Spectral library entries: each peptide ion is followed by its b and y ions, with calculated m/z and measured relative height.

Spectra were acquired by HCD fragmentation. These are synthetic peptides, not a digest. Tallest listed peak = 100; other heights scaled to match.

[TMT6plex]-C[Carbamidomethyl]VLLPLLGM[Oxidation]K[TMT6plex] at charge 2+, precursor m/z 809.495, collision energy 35
<376.276, 14> <y_1>; <390.201, 35> <b_1>; <452.280, 3> <y_6^2>; <489.269, 38> <b_2>; <508.822, 1> <y_7^2>; <523.311, 2> <y_2>; <580.333, 12> <y_3>; <602.353, 76> <b_3>;
<693.417, 6> <y_4>; <715.437, 100> <b_4>; <806.501, 2> <y_5>; <812.490, 3> <b_5>; <903.553, 39> <y_6>; <925.574, 8> <b_6>; <1016.638, 6> <y_7>; <1038.658, 7> <b_7>;
<1095.680, 2> <b_8>; <1129.722, 5> <y_8>; <1228.790, 2> <y_9>

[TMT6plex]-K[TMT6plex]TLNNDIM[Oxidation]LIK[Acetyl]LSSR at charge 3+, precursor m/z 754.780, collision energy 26
<175.119, 8> <y_1>; <262.151, 4> <y_2>; <344.742, 6> <b_2^2>; <349.183, 9> <y_3>; <401.284, 14> <b_3^2>; <458.305, 12> <b_4^2>; <462.267, 7> <y_4>; <515.326, 8> <b_5^2>;
<572.840, 100> <b_6^2>; <629.382, 44> <b_7^2>; <632.373, 20> <y_5>; <702.900, 23> <b_8^2>; <745.457, 21> <y_6>; <759.442, 18> <b_9^2>; <801.560, 4> <b_3>; <815.984, 15> <b_10^2>;
<858.541, 12> <y_7>; <901.036, 9> <b_11^2>; <957.579, 6> <b_12^2>; <1005.576, 10> <y_8>; <1118.660, 10> <y_9>

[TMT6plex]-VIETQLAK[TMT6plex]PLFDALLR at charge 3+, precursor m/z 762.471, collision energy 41
<175.119, 65> <y_1>; <288.203, 7> <y_2>; <329.239, 59> <b_1>; <401.287, 4> <y_3>; <442.323, 28> <b_2>; <472.324, 100> <y_4>; <571.365, 37> <b_3>; <587.351, 9> <y_5>;
<651.411, 8> <y_9^2>; <671.429, 52> <b_8^2>; <672.413, 25> <b_4>; <686.929, 7> <y_10^2>; <734.420, 8> <y_6>; <743.471, 7> <y_11^2>; <776.497, 6> <b_10^2>; <800.472, 35> <b_5>;
<807.501, 6> <y_12^2>; <847.504, 5> <y_7>; <858.024, 9> <y_13^2>; <907.545, 36> <b_12^2>; <913.556, 24> <b_6>; <922.546, 7> <y_14^2>; <943.064, 16> <b_13^2>; <944.556, 69> <y_8>;
<979.088, 8> <y_15^2>; <984.593, 22> <b_7>; <999.606, 3> <b_14^2>; <1056.148, 6> <b_15^2>; <1301.814, 6> <y_9>; <1372.851, 10> <y_10>; <1613.994, 2> <y_12>

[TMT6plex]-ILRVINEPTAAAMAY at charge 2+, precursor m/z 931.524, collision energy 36
<182.081, 14> <y_1>; <253.118, 16> <y_2>; <343.254, 6> <b_1>; <384.159, 2> <y_3>; <456.338, 2> <b_2>; <534.342, 22> <b_7^2>; <582.869, 11> <b_8^2>; <612.439, 3> <b_3>;
<633.393, 35> <b_9^2>; <668.911, 72> <b_10^2>; <704.430, 100> <b_11^2>; <739.948, 57> <b_12^2>; <805.469, 6> <b_13^2>; <824.592, 1> <b_5>; <840.987, 2> <b_14^2>; <938.635, 2> <b_6>;
<1067.677, 6> <b_7>

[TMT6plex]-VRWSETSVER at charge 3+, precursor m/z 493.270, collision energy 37
<175.119, 100> <y_1>; <243.174, 13> <b_2^2>; <296.158, 2> <y_5^2>; <304.162, 9> <y_2>; <329.239, 10> <b_1>; <379.729, 3> <b_4^2>; <403.230, 13> <y_3>; <444.250, 12> <b_5^2>;
<485.340, 3> <b_2>; <490.262, 40> <y_4>; <494.774, 15> <b_6^2>; <538.290, 50> <b_7^2>; <575.286, 5> <y_9^2>; <587.825, 18> <b_8^2>; <591.310, 55> <y_5>; <652.346, 36> <b_9^2>;
<720.352, 21> <y_6>; <807.384, 30> <y_7>; <887.494, 5> <b_5>; <988.541, 3> <b_6>; <993.464, 23> <y_8>; <1075.573, 14> <b_7>; <1149.565, 4> <y_9>; <1174.642, 3> <b_8>

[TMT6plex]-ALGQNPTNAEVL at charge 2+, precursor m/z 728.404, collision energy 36
<132.102, 5> <y_1>; <231.170, 10> <y_2>; <301.207, 8> <b_1>; <414.291, 11> <b_2>; <471.313, 8> <b_3>; <599.371, 34> <b_4>; <713.414, 100> <b_5>; <810.467, 2> <b_6>;
<911.515, 11> <b_7>; <1025.558, 7> <b_8>; <1096.595, 3> <b_9>; <1225.637, 7> <b_10>

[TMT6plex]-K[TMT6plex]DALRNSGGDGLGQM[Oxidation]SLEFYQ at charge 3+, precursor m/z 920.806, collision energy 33
<147.076, 83> <y_1>; <294.218, 1> <b_1^2>; <310.140, 83> <y_2>; <351.731, 18> <b_2^2>; <457.208, 12> <y_3>; <521.842, 4> <b_5^2>; <578.864, 4> <b_6^2>; <586.251, 2> <y_4>;
<587.428, 6> <b_1>; <622.380, 3> <b_7^2>; <650.891, 5> <b_8^2>; <679.401, 7> <b_9^2>; <702.455, 26> <b_2>; <736.915, 100> <b_10^2>; <765.425, 23> <b_11^2>; <821.967, 41> <b_12^2>;
<850.478, 28> <b_13^2>; <886.576, 2> <b_4>; <914.508, 60> <b_14^2>; <988.025, 22> <b_15^2>; <1031.541, 25> <b_16^2>; <1088.083, 16> <b_17^2>; <1152.604, 73> <b_18^2>; <1226.139, 22> <b_19^2>;
<1307.670, 4> <b_20^2>; <1472.822, 7> <b_10>

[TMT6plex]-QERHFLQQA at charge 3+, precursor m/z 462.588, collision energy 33
<120.081, 14> <Imm-F>; <218.114, 5> <y_2>; <322.190, 7> <b_3^2>; <358.229, 1> <b_1>; <390.719, 46> <b_4^2>; <464.254, 95> <b_5^2>; <487.271, 3> <b_2>; <520.796, 100> <b_6^2>;
<584.825, 88> <b_7^2>; <643.372, 4> <b_3>; <648.854, 9> <b_8^2>; <780.431, 2> <b_4>; <927.500, 1> <b_5>; <1040.584, 1> <b_6>

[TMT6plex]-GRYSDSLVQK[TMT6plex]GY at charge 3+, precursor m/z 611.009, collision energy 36
<182.081, 7> <y_1>; <222.150, 9> <b_2^2>; <239.103, 4> <y_2>; <287.192, 2> <b_1>; <303.682, 1> <b_3^2>; <347.198, 4> <b_4^2>; <404.711, 100> <b_5^2>; <443.293, 4> <b_2>;
<448.227, 26> <b_6^2>; <504.769, 25> <b_7^2>; <554.303, 17> <b_8^2>; <596.361, 50> <y_3>; <606.356, 3> <b_3>; <618.333, 17> <b_9^2>; <693.388, 2> <b_4>; <724.419, 53> <y_4>;
<808.415, 22> <b_5>; <823.488, 27> <y_5>; <825.472, 4> <b_11^2>; <895.447, 11> <b_6>; <936.572, 5> <y_6>; <1008.531, 16> <b_7>; <1023.604, 27> <y_7>; <1107.600, 13> <b_8>;
<1225.663, 2> <y_9>; <1235.658, 7> <b_9>

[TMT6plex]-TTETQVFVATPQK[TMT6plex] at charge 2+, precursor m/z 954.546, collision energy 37
<331.218, 15> <b_1>; <376.276, 52> <y_1>; <432.266, 12> <b_2>; <504.334, 7> <y_2>; <561.308, 27> <b_3>; <601.387, 100> <y_3>; <662.356, 21> <b_4>; <702.435, 26> <y_4>;
<773.472, 21> <y_5>; <790.414, 57> <b_5>; <872.540, 10> <y_6>; <889.483, 45> <b_6>; <1019.609, 14> <y_7>; <1036.551, 38> <b_7>; <1118.677, 6> <y_8>; <1135.620, 23> <b_8>;
<1206.657, 15> <b_9>; <1246.736, 2> <y_9>; <1307.704, 7> <b_10>; <1347.783, 2> <y_10>; <1577.874, 1> <y_12>

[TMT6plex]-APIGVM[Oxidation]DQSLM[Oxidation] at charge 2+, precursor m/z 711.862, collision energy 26
<166.053, 100> <y_1>; <279.137, 51> <y_2>; <301.207, 22> <b_1>; <366.169, 22> <y_3>; <511.344, 39> <b_3>; <568.366, 16> <b_4>; <667.434, 85> <b_5>; <814.469, 42> <b_6>;
<929.496, 38> <b_7>; <1057.555, 64> <b_8>; <1122.517, 9> <y_10>; <1144.587, 69> <b_9>; <1257.671, 49> <b_10>

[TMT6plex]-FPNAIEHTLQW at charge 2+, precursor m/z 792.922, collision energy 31
<205.097, 4> <y_1>; <333.156, 12> <y_2>; <377.239, 25> <b_1>; <519.782, 53> <b_7^2>; <570.306, 97> <b_8^2>; <588.334, 4> <b_3>; <626.848, 32> <b_9^2>; <659.371, 20> <b_4>;
<684.346, 7> <y_5>; <690.877, 67> <b_10^2>; <772.456, 40> <b_5>; <813.389, 4> <y_6>; <901.498, 100> <b_6>; <1038.557, 24> <b_7>; <1139.605, 15> <b_8>; <1208.606, 13> <y_10>;
<1252.689, 12> <b_9>

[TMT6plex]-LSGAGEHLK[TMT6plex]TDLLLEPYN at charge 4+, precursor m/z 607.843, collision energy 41
<133.061, 32> <y_1>; <296.124, 6> <y_2>; <393.177, 6> <y_3>; <441.238, 15> <b_7^2>; <451.275, 12> <b_9^3>; <484.957, 5> <b_10^3>; <487.308, 1> <b_3>; <497.780, 8> <b_8^2>;
<523.300, 100> <b_11^3>; <558.345, 3> <b_4>; <560.994, 38> <b_12^3>; <598.689, 14> <b_13^3>; <615.366, 2> <b_5>; <636.384, 2> <b_14^3>; <676.409, 3> <b_9^2>; <717.906, 2> <y_10^2>;
<744.409, 8> <b_6>; <774.448, 1> <y_11^2>; <784.446, 12> <b_11^2>; <840.988, 7> <b_12^2>; <881.468, 2> <b_7>; <897.530, 5> <b_13^2>